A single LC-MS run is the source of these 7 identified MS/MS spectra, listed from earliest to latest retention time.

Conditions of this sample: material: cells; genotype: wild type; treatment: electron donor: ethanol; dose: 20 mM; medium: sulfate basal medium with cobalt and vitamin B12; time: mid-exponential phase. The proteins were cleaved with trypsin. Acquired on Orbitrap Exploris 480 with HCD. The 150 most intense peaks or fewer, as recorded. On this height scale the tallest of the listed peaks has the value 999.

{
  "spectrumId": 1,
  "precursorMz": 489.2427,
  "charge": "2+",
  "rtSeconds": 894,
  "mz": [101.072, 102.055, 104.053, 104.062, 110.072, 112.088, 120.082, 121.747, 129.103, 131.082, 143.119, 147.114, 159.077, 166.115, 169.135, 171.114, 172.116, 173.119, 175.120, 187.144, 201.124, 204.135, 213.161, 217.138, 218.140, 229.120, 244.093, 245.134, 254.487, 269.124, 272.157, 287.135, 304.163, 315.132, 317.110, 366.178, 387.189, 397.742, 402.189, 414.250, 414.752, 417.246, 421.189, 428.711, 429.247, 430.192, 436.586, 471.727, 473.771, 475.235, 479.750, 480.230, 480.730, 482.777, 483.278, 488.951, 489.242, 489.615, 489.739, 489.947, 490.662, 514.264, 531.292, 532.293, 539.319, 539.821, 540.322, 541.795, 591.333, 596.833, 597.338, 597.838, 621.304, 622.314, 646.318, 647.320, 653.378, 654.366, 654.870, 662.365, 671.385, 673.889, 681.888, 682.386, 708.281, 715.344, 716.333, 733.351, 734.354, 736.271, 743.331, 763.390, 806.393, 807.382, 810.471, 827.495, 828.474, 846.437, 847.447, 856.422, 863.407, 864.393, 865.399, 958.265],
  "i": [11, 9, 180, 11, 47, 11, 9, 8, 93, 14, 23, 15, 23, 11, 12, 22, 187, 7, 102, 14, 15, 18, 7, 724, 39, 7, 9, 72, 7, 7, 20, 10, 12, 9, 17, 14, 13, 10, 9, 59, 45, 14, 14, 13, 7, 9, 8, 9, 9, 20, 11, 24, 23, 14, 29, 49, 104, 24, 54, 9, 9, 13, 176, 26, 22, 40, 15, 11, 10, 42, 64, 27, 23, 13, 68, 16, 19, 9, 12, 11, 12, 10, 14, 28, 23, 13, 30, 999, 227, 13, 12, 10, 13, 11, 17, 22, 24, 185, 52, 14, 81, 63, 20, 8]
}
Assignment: MISDNLER
Match probability: 0.99
Molecular formula: C39H68N12O15S | Theoretical neutral mass: 976.4648 Da | Bonds covered: 7 of 7
Peak annotations: 102.055 (imm. E) | 104.053 (imm. M) | 112.088 (imm. R-NH3) | 175.120 (y1) | 201.124 (internal-IS) | 217.138 (a2) | 218.140 (a2 isotope) | 245.134 (b2) | 287.135 (y2-NH3) | 304.163 (y2) | 317.110 (internal-SDN) | 417.246 (y3) | 489.242 (prec^2+) | 489.739 (prec^2+ isotope) | 514.264 (y4-NH3) | 531.292 (y4) | 532.293 (y4 isotope) | 646.318 (y5) | 647.320 (y5 isotope) | 715.344 (y6-H2O) | 716.333 (y6-NH3) | 733.351 (y6) | 734.354 (y6 isotope) | 846.437 (y7) | 847.447 (y7 isotope)

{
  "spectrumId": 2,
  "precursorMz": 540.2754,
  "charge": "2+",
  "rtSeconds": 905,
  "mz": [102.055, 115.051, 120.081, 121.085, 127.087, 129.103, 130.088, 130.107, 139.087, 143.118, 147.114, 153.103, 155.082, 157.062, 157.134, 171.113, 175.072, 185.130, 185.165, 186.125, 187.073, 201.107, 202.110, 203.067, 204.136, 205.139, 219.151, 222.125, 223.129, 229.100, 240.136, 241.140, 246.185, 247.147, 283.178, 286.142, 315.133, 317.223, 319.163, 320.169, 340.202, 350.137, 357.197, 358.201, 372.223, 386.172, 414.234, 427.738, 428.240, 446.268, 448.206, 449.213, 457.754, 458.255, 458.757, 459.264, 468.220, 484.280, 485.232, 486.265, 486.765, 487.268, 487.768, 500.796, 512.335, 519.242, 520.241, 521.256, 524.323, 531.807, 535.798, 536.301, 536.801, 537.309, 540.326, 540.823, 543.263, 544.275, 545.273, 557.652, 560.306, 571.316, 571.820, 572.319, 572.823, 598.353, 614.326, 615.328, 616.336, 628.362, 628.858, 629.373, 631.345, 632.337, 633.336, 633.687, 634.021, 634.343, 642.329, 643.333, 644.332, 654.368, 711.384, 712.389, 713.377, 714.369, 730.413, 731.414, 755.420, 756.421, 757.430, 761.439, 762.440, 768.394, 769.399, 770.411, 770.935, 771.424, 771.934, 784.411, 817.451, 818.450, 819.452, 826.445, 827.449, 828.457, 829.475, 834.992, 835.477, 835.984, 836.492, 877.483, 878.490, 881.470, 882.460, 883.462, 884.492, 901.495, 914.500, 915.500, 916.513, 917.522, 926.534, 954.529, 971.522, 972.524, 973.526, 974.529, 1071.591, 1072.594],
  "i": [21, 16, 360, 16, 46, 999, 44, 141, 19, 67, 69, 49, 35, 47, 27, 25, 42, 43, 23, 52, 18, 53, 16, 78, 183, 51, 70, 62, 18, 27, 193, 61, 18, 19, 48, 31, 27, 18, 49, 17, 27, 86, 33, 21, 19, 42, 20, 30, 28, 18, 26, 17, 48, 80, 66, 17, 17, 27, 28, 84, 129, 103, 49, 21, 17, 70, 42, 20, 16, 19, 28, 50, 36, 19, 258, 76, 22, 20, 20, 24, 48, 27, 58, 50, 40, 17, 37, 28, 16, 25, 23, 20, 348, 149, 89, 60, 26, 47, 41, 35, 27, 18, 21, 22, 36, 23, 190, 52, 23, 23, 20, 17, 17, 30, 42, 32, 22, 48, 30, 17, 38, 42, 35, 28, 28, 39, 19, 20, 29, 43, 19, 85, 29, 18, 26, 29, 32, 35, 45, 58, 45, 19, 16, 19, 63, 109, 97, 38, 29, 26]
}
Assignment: SDFVANEAVK
Match probability: 0.99
Molecular formula: C47H74N12O17 | Theoretical neutral mass: 1078.5295 Da | Bonds covered: 8 of 9
Peak annotations: 102.055 (imm. E) | 120.081 (imm. F) | 121.085 (imm. F isotope) | 129.103 (y1-H2O) | 130.088 (y1-NH3) | 130.107 (y1-H2O isotope) | 147.114 (y1) | 175.072 (a2) | 203.067 (b2) | 246.185 (y2) | 315.133 (internal-ANE) | 317.223 (y3) | 350.137 (b3) | 357.197 (y7-NH3^2+) | 386.172 (internal-ANEA) | 446.268 (y4) | 560.306 (y5) | 631.345 (y6) | 730.413 (y7) | 731.414 (y7 isotope) | 877.483 (y8) | 878.490 (y8 isotope)
Apparently also in the isolation window: EKPMKGEVIAVGPGKLAEDGK/4 at m/z 539.05, with 204.136 (y2) | 319.163 (y3) | 448.206 (y4) | 519.242 (y5) | 817.451 (y8) | 914.500 (y9) | 971.522 (y10)

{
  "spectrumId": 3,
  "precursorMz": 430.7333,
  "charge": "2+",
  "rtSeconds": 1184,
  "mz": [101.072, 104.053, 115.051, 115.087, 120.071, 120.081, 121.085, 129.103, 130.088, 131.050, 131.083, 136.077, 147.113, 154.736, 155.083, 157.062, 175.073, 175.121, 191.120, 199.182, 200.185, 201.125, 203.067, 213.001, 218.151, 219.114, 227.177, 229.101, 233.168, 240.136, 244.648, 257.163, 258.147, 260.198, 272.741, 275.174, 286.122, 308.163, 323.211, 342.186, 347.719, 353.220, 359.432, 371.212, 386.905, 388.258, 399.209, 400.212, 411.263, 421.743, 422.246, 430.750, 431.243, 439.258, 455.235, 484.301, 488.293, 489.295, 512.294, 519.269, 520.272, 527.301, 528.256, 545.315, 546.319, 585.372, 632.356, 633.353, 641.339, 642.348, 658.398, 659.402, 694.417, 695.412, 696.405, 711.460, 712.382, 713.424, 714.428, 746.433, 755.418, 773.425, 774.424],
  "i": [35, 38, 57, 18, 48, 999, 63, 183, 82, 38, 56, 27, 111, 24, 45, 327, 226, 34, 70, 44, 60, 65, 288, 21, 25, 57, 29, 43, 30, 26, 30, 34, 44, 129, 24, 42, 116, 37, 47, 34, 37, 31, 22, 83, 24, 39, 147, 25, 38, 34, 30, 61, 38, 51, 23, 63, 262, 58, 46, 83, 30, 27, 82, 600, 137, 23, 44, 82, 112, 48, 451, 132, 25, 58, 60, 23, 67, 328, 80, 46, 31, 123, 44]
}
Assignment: SDLGPMLK
Match probability: 0.99
Molecular formula: C37H65N9O12S | Theoretical neutral mass: 859.4473 Da | Bonds covered: 6 of 7
Peak annotations: 104.053 (imm. M) | 129.103 (y1-H2O) | 130.088 (y1-NH3) | 147.113 (y1) | 175.073 (a2) | 203.067 (b2) | 244.648 (y4^2+) | 260.198 (y2) | 286.122 (internal-GPM) | 342.186 (internal-PML) | 399.209 (internal-LGPM) | 400.212 (internal-LGPM isotope) | 488.293 (y4) | 489.295 (y4 isotope) | 545.315 (y5) | 546.319 (y5 isotope) | 658.398 (y6) | 659.402 (y6 isotope) | 755.418 (y7-H2O) | 773.425 (y7) | 774.424 (y7 isotope)

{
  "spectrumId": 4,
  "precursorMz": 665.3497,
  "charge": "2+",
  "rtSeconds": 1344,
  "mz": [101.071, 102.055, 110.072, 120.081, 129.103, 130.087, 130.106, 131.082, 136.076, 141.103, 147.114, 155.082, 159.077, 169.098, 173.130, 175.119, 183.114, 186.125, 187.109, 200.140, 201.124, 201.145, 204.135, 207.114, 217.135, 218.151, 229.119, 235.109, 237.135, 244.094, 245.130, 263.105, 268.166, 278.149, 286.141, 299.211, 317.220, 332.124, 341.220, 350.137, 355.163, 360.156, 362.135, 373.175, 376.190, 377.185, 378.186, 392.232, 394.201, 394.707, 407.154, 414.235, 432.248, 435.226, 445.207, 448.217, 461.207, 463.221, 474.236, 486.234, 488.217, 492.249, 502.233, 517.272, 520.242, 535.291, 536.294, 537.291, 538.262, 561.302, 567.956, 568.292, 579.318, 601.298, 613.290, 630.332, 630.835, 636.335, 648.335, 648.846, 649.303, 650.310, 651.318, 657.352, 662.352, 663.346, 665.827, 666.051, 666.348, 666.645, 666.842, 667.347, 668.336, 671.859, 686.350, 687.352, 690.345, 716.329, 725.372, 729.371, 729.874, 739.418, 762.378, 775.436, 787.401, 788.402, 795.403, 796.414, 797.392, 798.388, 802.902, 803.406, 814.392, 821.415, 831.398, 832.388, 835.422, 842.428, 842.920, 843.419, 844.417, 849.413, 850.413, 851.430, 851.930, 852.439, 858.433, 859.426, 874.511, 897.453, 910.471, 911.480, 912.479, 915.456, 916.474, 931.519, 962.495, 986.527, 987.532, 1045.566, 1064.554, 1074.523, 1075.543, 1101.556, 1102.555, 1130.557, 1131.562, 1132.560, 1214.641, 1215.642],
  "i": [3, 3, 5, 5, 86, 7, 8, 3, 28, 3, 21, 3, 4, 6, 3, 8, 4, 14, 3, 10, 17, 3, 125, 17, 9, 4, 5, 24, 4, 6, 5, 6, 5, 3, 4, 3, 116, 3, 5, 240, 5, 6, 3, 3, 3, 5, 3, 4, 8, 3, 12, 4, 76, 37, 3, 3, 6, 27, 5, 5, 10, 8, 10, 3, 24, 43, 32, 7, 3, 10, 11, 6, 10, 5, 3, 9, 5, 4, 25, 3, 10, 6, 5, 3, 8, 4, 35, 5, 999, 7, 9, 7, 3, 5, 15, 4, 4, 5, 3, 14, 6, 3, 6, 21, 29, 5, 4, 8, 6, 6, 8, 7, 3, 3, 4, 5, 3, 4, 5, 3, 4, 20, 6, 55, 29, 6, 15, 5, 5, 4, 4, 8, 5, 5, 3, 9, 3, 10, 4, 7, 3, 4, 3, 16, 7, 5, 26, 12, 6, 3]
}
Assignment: AKGYLFDPGYAK
Match probability: 0.85
Molecular formula: C64H92N14O17 | Theoretical neutral mass: 1328.6765 Da | Bonds covered: 6 of 11
Peak annotations: 120.081 (imm. F) | 129.103 (y1-H2O) | 130.087 (y1-NH3) | 130.106 (y1-H2O isotope) | 136.076 (imm. Y) | 147.114 (y1) | 183.114 (b2-NH3) | 200.140 (b2) | 201.124 (y2-NH3) | 201.145 (b2 isotope) | 218.151 (y2) | 535.291 (y5) | 795.403 (b7) | 797.392 (y7) | 910.471 (y8) | 1130.557 (y10)

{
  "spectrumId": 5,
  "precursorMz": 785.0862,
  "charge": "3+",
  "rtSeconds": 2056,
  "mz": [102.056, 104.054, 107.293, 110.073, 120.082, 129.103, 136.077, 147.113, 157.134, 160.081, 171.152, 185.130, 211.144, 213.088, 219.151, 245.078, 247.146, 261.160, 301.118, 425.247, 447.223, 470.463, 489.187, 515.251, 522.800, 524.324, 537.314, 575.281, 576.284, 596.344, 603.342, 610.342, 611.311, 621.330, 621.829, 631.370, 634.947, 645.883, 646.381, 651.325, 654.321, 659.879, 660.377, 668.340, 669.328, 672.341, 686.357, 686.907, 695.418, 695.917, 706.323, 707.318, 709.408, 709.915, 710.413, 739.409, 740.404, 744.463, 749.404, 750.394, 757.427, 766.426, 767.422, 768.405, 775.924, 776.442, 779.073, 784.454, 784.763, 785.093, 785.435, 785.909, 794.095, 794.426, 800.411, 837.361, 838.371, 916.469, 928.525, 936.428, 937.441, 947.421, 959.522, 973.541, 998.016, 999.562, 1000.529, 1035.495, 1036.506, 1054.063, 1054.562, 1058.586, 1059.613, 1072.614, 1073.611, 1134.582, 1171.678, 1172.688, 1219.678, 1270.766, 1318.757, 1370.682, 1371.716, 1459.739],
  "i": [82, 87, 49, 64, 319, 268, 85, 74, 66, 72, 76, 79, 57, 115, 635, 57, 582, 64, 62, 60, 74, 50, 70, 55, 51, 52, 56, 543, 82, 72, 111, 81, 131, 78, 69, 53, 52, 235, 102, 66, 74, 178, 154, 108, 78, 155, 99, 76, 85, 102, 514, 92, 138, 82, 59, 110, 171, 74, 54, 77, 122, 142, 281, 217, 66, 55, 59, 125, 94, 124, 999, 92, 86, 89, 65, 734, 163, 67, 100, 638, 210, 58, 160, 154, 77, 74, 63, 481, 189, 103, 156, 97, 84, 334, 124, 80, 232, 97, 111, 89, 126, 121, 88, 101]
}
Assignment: VFLDKYKPDLVVVMMGANDAK
Match probability: 0.99
Molecular formula: C107H173N25O30S2 | Theoretical neutral mass: 2352.2222 Da | Bonds covered: 12 of 20
Peak annotations: 104.054 (imm. M) | 120.082 (imm. F) | 129.103 (y1-H2O) | 136.077 (imm. Y) | 147.113 (y1) | 213.088 (internal-PD) | 219.151 (a2) | 247.146 (b2) | 261.160 (internal-FL) | 301.118 (internal-AND) | 447.223 (y4) | 575.281 (y6) | 576.284 (y6 isotope) | 603.342 (b5) | 610.342 (b10^2+) | 659.879 (b11^2+) | 660.377 (b11^2+ isotope) | 706.323 (y7) | 709.408 (b12^2+) | 709.915 (b12^2+ isotope) | 710.413 (b12^2+ 2nd isotope) | 749.404 (b6-NH3) | 766.426 (b6) | 779.073 (prec-H2O^3+) | 837.361 (y8) | 838.371 (y8 isotope) | 936.428 (y9) | 973.541 (b8-H2O) | 1035.495 (y10) | 1036.506 (y10 isotope) | 1054.063 (y19^2+) | 1054.562 (y19^2+ isotope) | 1134.582 (y11) | 1219.678 (b10) | 1318.757 (b11) | 1459.739 (y14)

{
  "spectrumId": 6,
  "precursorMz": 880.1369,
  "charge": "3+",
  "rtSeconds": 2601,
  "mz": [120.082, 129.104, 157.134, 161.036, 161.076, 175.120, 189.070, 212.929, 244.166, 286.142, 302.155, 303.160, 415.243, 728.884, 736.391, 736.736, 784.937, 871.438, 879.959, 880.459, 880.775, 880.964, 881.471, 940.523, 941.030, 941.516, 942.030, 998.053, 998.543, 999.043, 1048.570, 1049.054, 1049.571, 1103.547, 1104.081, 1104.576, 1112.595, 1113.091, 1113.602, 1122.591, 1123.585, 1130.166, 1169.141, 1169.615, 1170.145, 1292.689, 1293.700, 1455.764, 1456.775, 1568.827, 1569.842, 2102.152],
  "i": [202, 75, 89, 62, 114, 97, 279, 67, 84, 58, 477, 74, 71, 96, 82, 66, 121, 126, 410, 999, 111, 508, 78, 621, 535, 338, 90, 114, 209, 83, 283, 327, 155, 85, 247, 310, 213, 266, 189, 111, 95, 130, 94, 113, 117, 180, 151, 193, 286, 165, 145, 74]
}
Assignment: GMLLQTDPTIIYGLGEKFTGNLTR
Match probability: 0.90
Molecular formula: C118H192N30O36S | Theoretical neutral mass: 2637.3836 Da | Bonds covered: 11 of 23
Peak annotations: 120.082 (imm. F) | 161.076 (a2) | 175.120 (y1) | 189.070 (b2) | 302.155 (b3) | 303.160 (b3 isotope) | 415.243 (b4) | 784.937 (y14^2+) | 940.523 (y17^2+) | 941.030 (y17^2+ isotope) | 998.053 (y18^2+) | 1048.570 (y19^2+) | 1104.081 (y20-NH3^2+) | 1104.576 (y20-NH3^2+ isotope) | 1112.595 (y20^2+) | 1113.091 (y20^2+ isotope) | 1113.602 (y20^2+ 2nd isotope) | 1122.591 (y10) | 1123.585 (y10 isotope) | 1169.141 (y21^2+) | 1292.689 (y12) | 1293.700 (y12 isotope) | 1455.764 (y13) | 1456.775 (y13 isotope) | 1568.827 (y14) | 1569.842 (y14 isotope)

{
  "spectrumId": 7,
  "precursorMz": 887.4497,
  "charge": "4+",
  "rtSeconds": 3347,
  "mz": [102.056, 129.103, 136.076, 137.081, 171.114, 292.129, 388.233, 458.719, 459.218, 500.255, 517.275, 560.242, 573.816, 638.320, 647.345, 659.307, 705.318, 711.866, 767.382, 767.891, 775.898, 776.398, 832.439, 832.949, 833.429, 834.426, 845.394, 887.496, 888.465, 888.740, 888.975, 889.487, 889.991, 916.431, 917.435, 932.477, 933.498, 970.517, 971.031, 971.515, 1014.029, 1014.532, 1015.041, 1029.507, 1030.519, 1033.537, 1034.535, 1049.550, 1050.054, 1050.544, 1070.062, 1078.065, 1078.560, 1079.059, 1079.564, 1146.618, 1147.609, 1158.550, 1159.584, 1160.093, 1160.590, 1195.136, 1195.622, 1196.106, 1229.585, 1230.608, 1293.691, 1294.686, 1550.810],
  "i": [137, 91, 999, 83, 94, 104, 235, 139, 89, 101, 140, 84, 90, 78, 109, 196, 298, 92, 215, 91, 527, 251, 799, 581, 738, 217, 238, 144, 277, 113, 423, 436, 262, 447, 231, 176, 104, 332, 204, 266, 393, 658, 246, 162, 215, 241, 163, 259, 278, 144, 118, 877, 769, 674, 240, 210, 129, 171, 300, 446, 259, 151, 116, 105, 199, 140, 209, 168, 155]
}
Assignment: LGEMEVWALEAYGASYLLQEFLTVKSDDVGGR
Match probability: 0.99
Molecular formula: C160H244N38O51S | Theoretical neutral mass: 3545.7388 Da | Bonds covered: 22 of 31
Peak annotations: 102.056 (imm. E) | 136.076 (imm. Y) | 137.081 (imm. Y isotope) | 171.114 (b2) | 292.129 (internal-AYG) | 388.233 (y4) | 500.255 (internal-WALE) | 517.275 (y10^2+) | 560.242 (b5) | 573.816 (y11^2+) | 647.345 (y12^2+) | 659.307 (b6) | 705.318 (y7) | 711.866 (y13^2+) | 767.382 (y14-NH3^2+) | 775.898 (y14^2+) | 776.398 (y14^2+ isotope) | 832.439 (y15^2+) | 833.429 (y8) | 834.426 (y8 isotope) | 845.394 (b7) | 916.431 (b8) | 917.435 (b8 isotope) | 932.477 (y9) | 970.517 (y17^2+) | 1014.029 (y18^2+) | 1014.532 (y18^2+ isotope) | 1015.041 (y18^2+ 2nd isotope) | 1029.507 (b9) | 1033.537 (y10) | 1034.535 (y10 isotope) | 1049.550 (y19^2+) | 1050.054 (y19^2+ isotope) | 1078.065 (y20^2+) | 1078.560 (y20^2+ isotope) | 1079.059 (y20^2+ 2nd isotope) | 1079.564 (y20^2+ 3rd isotope) | 1146.618 (y11) | 1158.550 (b10) | 1159.584 (y21^2+) | 1160.093 (y21^2+ isotope) | 1160.590 (y21^2+ 2nd isotope) | 1229.585 (b11) | 1293.691 (y12) | 1294.686 (y12 isotope) | 1550.810 (y14)